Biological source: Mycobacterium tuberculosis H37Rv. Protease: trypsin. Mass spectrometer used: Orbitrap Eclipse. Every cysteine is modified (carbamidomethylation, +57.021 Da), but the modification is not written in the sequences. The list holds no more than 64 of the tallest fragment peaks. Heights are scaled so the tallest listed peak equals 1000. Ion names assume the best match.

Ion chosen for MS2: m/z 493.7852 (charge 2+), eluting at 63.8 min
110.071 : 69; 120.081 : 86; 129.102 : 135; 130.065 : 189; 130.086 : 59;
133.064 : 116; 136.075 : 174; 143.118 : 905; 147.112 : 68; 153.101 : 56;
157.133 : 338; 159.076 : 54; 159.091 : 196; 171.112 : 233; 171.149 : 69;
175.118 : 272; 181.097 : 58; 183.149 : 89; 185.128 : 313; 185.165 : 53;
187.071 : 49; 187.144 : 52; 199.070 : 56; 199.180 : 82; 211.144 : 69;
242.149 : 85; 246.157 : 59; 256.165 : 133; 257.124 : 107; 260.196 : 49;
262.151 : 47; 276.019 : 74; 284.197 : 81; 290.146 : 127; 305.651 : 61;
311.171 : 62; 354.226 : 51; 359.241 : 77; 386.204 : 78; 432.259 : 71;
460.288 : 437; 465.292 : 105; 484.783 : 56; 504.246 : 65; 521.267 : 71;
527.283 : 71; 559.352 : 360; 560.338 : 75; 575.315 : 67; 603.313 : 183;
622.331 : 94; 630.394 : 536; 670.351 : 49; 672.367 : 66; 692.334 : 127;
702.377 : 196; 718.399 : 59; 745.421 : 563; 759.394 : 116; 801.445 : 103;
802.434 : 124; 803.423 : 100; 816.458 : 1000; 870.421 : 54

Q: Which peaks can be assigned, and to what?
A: 175.118 y1; 246.157 y2; 359.241 y3; 460.288 y4; 559.352 y5; 630.394 y6; 745.421 y7; 816.458 y8; 171.112 b2; 242.149 b3; 527.283 b6; 153.101 b2-H2O; 143.118 a2; 484.783 prec-H2O²⁺; 159.076 internal-AD-CO; 187.071 internal-AD

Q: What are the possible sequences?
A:
1. GIADAVTIAR, 0.99
Likely co-fragmented peptide: ALVVVVDDR [z=2] - 185.128 b2; 284.197 b3; 290.146 y2; 603.313 y5; 702.377 y6; 801.445 y7